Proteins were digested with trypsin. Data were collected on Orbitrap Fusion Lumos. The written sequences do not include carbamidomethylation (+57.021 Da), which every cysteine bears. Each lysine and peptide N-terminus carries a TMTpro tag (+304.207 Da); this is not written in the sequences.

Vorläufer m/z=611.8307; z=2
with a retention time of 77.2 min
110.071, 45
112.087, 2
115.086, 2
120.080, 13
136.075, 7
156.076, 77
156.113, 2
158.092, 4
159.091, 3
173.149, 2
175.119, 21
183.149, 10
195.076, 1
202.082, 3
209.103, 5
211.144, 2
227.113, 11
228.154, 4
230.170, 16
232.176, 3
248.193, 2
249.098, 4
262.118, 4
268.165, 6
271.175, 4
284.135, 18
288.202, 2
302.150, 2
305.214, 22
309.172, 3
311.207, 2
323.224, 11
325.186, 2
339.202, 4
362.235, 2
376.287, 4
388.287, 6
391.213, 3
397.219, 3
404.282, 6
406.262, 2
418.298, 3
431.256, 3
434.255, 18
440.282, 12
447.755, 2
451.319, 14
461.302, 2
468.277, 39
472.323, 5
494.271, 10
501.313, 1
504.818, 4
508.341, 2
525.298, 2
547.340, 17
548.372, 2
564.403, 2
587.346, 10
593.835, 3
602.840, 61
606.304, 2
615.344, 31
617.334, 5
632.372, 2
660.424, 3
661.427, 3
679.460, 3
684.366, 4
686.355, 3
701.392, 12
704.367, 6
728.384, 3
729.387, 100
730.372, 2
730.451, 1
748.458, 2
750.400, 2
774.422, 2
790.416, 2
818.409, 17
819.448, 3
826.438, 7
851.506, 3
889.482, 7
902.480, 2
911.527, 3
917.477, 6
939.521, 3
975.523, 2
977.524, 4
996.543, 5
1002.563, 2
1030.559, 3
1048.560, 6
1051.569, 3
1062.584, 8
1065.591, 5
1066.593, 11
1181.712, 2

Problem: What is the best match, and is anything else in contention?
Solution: YFNPIGAH (prob. 99%)

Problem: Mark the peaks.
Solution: 156.076 -> y1, 227.113 -> y2, 284.135 -> y3, 397.219 -> y4, 494.271 -> y5, 468.277 -> b1, 615.344 -> b2, 729.387 -> b3, 826.438 -> b4, 939.521 -> b5, 996.543 -> b6, 209.103 -> y2-H2O, 440.282 -> a1, 587.346 -> a2, 701.392 -> a3, 911.527 -> a5, 183.149 -> int. PI-CO, 211.144 -> int. PI, 262.118 -> int. FN, 268.165 -> int. PIG, 325.186 -> int. NPI, 339.202 -> int. PIGA, 110.071 -> immonium H, 120.080 -> immonium F, 136.075 -> immonium Y, 305.214 -> cleaved tag

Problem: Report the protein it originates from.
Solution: UDP-glucose 4-epimerase (Gale, Q8R059), residues 184 to 191.

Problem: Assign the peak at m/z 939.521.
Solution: You are looking at b5 at m/z 939.521, which corresponds to the first 5 residues (YFNPI), charge 1+.

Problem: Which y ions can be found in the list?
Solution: y1, y2, y3, y4 and y5.